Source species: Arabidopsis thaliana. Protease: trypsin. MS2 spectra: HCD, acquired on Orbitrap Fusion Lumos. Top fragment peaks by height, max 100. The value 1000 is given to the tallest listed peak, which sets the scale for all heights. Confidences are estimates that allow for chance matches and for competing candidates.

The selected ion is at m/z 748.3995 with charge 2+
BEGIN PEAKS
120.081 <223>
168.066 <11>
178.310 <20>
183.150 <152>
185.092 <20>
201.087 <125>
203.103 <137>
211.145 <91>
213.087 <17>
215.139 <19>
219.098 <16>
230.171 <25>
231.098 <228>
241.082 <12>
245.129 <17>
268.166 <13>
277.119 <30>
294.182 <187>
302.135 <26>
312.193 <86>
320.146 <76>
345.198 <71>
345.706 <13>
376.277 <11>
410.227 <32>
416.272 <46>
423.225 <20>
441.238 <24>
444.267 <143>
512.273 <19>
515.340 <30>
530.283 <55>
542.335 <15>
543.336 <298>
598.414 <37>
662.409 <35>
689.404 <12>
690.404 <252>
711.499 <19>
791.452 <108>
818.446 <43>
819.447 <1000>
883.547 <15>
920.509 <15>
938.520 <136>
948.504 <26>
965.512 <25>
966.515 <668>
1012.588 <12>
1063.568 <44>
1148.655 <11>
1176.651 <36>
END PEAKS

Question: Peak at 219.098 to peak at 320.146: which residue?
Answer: The gap is 101.048, which matches threonine (T), residue mass 101.048.

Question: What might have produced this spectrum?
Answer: [TMT6plex]-DVVFEFPITEA
Match probability: 0.99

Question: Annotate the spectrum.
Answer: b5 (819.447); b6 (966.515); b3 (543.336); b4 (690.404); int(TE) (231.098); imm F (120.081); int(PIT-H2O) (294.182); int(PI-CO) (183.150); b2 (444.267); int(TE-CO) (203.103); a6 (938.520); y2-H2O (201.087); a5 (791.452); int(PI) (211.145); int(PIT) (312.193); y3 (320.146); b1 (345.198); y5 (530.283); a2 (416.272); b7 (1063.568); b8 (1176.651); a4 (662.409); int(FE) (277.119); a3 (515.340); y3-H2O (302.135); b6-H2O (948.504); tag ion (230.171); int(PITE) (441.238); int(IT) (215.139); y5-H2O (512.273); int(FP) (245.129); int(TE-H2O) (213.087); y2 (219.098); a8 (1148.655)

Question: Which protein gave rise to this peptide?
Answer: Small ribosomal subunit protein eS7z (RPS7A, Q9C514), residues 181 to 191.

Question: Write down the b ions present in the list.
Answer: b1, b2, b3, b4, b5, b6, b7 and b8.